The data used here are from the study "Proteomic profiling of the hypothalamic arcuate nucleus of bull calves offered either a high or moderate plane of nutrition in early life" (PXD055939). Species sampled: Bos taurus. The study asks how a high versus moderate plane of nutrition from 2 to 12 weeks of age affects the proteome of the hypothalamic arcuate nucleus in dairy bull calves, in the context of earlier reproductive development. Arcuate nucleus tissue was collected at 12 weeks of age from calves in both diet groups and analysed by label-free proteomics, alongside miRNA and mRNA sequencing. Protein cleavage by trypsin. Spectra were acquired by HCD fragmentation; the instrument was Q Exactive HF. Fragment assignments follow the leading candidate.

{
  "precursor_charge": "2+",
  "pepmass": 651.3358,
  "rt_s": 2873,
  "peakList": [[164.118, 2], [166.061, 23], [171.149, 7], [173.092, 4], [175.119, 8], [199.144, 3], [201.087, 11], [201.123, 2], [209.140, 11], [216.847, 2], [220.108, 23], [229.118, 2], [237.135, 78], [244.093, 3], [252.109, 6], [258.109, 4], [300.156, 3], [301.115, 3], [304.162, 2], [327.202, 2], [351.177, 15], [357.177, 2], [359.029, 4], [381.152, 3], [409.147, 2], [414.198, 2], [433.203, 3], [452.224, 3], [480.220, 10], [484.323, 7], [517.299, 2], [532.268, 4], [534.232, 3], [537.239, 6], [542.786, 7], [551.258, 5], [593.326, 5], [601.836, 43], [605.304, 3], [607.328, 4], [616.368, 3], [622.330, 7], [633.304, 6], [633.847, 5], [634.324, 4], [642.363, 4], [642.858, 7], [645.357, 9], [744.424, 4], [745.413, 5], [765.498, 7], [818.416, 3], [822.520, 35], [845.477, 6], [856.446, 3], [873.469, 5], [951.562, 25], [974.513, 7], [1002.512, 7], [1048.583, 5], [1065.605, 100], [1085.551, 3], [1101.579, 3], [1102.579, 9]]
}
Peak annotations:
a2: 173.092
b2: 201.087
b3: 300.156
y4: 517.299
y5: 616.368
y6: 745.413
y7-NH3: 856.446
y7: 873.469
y8: 1002.512
y9: 1101.579
Top hit: AEVEQEVEQLK [90%]
Modifications: none
Formula: C55H92N14O22
Monoisotopic mass: 1300.6511 Da
Error: +4.6 ppm
Explained intensity: 8%
Cleavages seen: 6 of 10
Protein match: Optineurin (OPTN, Q3ZC32)
Species: Bos taurus
Precursor neutral mass: 1300.657 Da
Order not shown by the fragments: A1-E2, E8-K11
Probably co-isolated: VVQETVLVEER/2 at m/z 650.86, with y1 175.119, b2 199.144, y2 304.162, b3 327.202, y3 433.203, y5 645.357, y6 744.424, y7 845.477, y8 974.513, y9 1102.579